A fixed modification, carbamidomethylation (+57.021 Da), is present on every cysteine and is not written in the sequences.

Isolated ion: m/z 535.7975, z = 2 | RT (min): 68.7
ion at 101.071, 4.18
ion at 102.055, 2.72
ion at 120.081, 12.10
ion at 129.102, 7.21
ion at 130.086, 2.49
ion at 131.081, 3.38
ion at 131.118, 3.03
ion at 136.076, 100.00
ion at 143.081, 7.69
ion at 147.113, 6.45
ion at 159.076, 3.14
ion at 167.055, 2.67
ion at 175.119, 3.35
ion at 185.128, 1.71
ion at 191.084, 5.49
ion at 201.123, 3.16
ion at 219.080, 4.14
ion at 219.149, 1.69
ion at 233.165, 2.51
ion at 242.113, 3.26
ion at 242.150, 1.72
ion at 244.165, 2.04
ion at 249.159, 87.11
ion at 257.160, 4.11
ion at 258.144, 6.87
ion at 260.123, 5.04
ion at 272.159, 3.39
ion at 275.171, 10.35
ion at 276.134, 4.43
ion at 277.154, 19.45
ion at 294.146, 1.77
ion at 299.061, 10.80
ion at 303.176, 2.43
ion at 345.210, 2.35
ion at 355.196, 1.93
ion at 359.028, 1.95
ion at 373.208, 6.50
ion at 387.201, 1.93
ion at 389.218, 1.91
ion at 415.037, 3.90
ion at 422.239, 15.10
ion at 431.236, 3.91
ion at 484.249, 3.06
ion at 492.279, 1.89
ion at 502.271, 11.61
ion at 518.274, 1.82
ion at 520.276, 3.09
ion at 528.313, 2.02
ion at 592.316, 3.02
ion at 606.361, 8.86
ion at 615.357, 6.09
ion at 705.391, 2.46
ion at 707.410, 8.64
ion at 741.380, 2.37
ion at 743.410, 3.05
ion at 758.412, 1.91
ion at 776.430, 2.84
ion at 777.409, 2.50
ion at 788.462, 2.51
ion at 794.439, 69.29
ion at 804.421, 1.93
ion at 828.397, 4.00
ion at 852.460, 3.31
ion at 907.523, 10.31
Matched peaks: {"Imm-Y": 136.076, "a2": 249.159, "y7": 794.439, "b2": 277.154, "y3": 422.239, "Imm-F": 120.081, "y2": 275.171, "y8": 907.523, "y5": 606.361, "y6": 707.410, "y1-H2O": 129.102, "y2-NH3": 258.144, "internal-LSTA": 373.208, "y1": 147.113, "internal-STA": 260.123, "internal-FQ": 276.134, "Imm-Q": 101.071, "y2-H2O": 257.160, "internal-STA-H2O": 242.113, "internal-LS": 201.123, "y7-H2O": 776.430, "y7-NH3": 777.409, "y1-NH3": 130.086, "internal-LFQ": 389.218, "internal-AL": 185.128}
Interpretation: YLSTALFQK 99%
Formula: C51H79N11O14
Theoretical neutral mass: 1069.5808 Da
Precursor error: -0.3 ppm
Matched intensity: 75%
Bonds covered: 7 of 8
Protein match: Cysteine synthase (AXG93_1913s1090, A0A176WIG9)

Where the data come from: The sample under study is from Marchantia polymorpha. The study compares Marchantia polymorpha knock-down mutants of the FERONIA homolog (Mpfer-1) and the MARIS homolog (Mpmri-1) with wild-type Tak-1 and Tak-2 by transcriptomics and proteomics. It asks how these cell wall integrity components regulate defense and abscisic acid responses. The sample: run type: fraction series; material: thallus with rhizoids; pooled conditions: Tak-1, Tak-2, Mpfer-1, Mpmri-1; extract: strong cation exchange fractionation; fraction: SCX fraction 7. Protein cleavage by trypsin. The fragmentation method was HCD, and the measurements were made on Q Exactive Plus.